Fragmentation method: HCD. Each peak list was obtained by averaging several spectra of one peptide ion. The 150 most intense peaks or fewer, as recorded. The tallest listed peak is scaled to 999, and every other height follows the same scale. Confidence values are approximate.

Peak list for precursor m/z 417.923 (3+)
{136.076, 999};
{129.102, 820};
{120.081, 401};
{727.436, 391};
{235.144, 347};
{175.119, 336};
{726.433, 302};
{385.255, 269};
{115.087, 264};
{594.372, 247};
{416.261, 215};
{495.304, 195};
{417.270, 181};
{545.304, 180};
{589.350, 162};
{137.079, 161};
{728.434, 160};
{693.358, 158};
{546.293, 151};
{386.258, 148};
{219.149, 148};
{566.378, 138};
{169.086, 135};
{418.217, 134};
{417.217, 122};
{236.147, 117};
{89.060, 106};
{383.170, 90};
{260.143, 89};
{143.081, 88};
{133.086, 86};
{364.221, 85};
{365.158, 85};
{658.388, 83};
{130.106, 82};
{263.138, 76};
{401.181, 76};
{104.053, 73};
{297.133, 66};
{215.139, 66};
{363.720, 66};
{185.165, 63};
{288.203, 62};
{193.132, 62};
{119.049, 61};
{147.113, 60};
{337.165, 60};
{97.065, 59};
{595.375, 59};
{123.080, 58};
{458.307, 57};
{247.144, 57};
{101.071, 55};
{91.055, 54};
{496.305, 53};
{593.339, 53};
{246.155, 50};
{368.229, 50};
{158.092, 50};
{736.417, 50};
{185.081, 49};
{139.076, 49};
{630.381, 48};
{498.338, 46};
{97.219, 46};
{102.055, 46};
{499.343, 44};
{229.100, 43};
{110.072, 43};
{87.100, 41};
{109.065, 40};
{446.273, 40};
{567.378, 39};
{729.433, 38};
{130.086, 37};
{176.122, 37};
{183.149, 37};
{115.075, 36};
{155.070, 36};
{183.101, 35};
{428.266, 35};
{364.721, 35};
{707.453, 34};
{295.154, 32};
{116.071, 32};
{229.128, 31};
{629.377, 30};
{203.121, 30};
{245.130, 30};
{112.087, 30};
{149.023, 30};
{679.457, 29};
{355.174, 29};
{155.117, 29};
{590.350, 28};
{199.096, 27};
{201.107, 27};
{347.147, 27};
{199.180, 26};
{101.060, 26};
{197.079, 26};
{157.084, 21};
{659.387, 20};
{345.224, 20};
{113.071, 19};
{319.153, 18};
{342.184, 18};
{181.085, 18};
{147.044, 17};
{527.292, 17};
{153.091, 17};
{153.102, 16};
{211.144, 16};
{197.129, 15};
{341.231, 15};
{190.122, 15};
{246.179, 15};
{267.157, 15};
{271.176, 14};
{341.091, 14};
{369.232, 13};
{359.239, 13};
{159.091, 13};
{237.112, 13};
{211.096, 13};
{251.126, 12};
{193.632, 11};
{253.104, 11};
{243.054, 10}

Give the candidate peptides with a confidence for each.
RALPGVLEGIAR - confident

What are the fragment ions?
ion	m/z
y1	175.12
b6	594.37
y4	416.26
b5	495.30
y5	545.30
a6	566.38
y6	658.39
b6 M+1	595.38
b5 M+1	496.31
y2	246.16
y1-NH3	158.09
immonium E	102.06
a6 M+1	567.38
y1 M+1	176.12
b7	707.45
y2-NH3	229.13
immonium R-NH3	112.09
a7	679.46
y6 M+1	659.39
b7-H2O 2+	345.22
y5-H2O	527.29
b3	341.23
y3	359.24

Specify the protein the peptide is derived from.
Glycolate oxidase subunit GlcD (glcD, P0AEP9), residues 361 to 372.

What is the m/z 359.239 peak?
It is y3 at m/z 359.239: the last 3 residues (IAR), charge 1+.